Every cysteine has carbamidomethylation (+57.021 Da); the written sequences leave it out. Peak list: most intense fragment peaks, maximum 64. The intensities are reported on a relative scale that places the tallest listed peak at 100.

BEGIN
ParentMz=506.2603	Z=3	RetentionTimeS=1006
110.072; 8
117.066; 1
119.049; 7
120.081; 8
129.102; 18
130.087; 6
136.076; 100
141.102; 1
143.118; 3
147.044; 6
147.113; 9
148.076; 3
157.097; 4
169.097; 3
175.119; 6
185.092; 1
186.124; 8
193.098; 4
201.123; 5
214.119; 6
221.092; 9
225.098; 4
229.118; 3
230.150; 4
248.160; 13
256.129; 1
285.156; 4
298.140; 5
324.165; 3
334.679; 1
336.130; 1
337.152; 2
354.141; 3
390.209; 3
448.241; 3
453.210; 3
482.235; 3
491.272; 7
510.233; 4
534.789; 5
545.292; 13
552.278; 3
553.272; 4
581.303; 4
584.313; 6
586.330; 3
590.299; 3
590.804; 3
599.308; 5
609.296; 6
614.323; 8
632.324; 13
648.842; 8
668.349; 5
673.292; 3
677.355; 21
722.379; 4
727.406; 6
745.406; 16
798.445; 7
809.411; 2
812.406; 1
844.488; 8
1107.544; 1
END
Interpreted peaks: imm. H 110.072; y1-H2O 129.102; y1-NH3 130.087; imm. Y 136.076; internal-PA-CO 141.102; y1 147.113; internal-GV 157.097; internal-PA 169.097; internal-SP 185.092; a2 193.098; internal-LS 201.123; b2 221.092; internal-SH 225.098; internal-VE 229.118; y2-H2O 230.150; y2 248.160; internal-SPA 256.129; internal-PAE 298.140; internal-SHV 324.165; internal-ESH-H2O 336.130; b6^2 337.152; internal-ESH 354.141; y4 448.241; internal-VESH 453.210; y9^2 491.272; y10^2 534.789; y5 545.292; y11-H2O^2 590.299; y11-H2O^2 iso1 590.804; y11^2 599.308; y6-H2O 614.323; y6 632.324; y12^2 648.842; y13-H2O^2 668.349; b6 673.292; y13^2 677.355; y7-H2O 727.406; y7 745.406; y8 844.488
Match: YGVESHVLSPAETK
How sure: 99%
Formula: C67H105N17O23 | Theoretical neutral mass: 1515.7569 Da | Precursor mass error: +1.4 ppm | Matched intensity: 76% | Protein match: Sarcosine dehydrogenase, mitochondrial (SARDH, Q9UL12) | Location: 175-188 | Measured neutral mass: 1515.759 Da | Residues the ladder does not order: A11-E12

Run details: The sample was sourced from Homo sapiens. Fragmentation | HCD.